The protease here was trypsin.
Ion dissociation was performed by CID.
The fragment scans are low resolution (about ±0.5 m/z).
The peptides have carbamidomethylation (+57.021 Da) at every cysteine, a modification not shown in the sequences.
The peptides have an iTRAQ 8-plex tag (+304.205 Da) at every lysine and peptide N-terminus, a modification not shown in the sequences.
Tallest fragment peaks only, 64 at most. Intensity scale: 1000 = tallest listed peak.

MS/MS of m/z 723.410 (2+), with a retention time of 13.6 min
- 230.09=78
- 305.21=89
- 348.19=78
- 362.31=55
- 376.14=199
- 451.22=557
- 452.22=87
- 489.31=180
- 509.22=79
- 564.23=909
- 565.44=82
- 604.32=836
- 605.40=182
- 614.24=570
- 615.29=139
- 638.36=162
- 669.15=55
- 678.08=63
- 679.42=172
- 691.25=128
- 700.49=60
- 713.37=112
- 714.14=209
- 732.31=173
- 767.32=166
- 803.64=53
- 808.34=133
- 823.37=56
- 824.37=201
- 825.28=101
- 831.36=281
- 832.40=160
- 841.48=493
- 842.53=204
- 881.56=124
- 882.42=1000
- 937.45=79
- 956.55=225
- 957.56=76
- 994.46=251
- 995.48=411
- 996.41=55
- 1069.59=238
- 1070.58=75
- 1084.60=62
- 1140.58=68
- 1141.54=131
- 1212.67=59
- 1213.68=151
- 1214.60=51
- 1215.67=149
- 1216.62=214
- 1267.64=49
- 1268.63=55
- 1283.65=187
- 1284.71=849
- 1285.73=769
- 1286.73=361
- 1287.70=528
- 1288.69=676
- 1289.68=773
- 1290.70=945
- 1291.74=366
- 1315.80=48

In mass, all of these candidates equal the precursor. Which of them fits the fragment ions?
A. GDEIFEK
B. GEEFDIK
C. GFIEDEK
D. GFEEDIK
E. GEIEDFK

D; GFEEDIK. For the b and y ions, the match counts are 4 for A, 8 for B, 7 for C, 12 for D and 7 for E.

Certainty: 98%
Labelled peaks: 362.31 (b1), 451.22 (y1), 452.22 (y1 13C), 509.22 (b2), 564.23 (y2), 638.36 (b3), 679.42 (y3), 714.14 (p-H2O^2), 767.32 (b4), 808.34 (y4), 882.42 (b5), 937.45 (y5), 995.48 (b6), 996.41 (b6 13C), 1084.60 (y6)